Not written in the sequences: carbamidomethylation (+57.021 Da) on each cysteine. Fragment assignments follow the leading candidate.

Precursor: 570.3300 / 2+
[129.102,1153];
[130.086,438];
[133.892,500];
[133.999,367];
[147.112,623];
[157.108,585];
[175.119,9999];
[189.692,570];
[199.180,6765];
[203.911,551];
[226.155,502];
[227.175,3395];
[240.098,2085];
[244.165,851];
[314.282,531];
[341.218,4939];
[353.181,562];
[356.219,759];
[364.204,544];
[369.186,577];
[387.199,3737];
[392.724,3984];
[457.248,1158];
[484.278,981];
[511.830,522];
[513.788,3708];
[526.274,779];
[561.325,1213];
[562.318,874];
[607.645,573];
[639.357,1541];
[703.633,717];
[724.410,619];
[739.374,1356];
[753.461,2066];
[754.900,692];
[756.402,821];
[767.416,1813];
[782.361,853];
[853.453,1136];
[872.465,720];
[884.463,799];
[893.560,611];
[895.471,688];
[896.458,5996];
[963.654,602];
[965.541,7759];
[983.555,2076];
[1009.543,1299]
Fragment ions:
175.119  y1+ +R
387.199  y3+ +PD
392.724  y6++ +QIR
457.248  y7++ +E
513.788  y8++ +I
227.175  b2+ +II
356.219  b3+ +E
484.278  b4+ +Q
753.461  b6+ +IR
965.541  b8+ +PD
157.108  y1-H2O+
369.186  y3-H2O+
526.274  y4-NH3+
639.357  y5-NH3+
767.416  y6-NH3+
895.471  y7-H2O+
896.458  y7-NH3+
1009.543  y8-NH3+
199.180  a2+
561.325  precursor-H2O++
Likeliest peptide: IIEQIRPDR
Probability correct: 99%
Chemical formula: C49H86N16O15
Calculated monoisotopic mass: 1138.6459 Da
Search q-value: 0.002

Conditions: Enzymatic digestion was performed using trypsin. Note that the instrument was Orbitrap Fusion.